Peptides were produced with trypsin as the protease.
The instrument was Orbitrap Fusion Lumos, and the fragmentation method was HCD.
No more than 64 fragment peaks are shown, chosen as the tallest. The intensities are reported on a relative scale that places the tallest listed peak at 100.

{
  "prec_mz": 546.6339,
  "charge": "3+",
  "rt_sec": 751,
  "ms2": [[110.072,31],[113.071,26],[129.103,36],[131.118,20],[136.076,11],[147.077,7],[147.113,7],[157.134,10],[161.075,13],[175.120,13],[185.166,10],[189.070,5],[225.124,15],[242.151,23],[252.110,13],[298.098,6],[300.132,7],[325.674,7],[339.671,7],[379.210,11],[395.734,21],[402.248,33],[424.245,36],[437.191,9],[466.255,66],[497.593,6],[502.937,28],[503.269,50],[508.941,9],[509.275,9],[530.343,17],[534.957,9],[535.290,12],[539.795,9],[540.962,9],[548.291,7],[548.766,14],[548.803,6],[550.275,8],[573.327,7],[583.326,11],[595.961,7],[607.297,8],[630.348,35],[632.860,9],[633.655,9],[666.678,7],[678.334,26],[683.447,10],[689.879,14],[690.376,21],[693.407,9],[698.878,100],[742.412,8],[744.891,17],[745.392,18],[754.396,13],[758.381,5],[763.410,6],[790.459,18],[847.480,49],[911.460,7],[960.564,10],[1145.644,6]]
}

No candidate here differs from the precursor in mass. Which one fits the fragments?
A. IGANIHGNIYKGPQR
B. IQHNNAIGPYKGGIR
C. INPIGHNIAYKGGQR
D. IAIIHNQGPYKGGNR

B
The number of matched b and y ions is 3 for A, 18 for B, 1 for C and 5 for D.

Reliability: confident
Peaks accounted for:
H immonium 110.072
Y immonium 136.076
y1 175.120
b2-NH3 225.124
b2 242.151
int. HN 252.110
int. NNA 300.132
b6++ 339.671
b3 379.210
y7++ 395.734
y4 402.248
y8++ 424.245
int. HNNA 437.191
y13+++ 466.255
y14+++ 508.941
y14+++ isotope 509.275
y5 530.343
parent-NH3+++ 540.962
y11++ 573.327
b5 607.297
y12++ 630.348
b6 678.334
y6 693.407
y13++ 698.878
y14-NH3++ 754.396
y7 790.459
y8 847.480
y9 960.564
y11 1145.644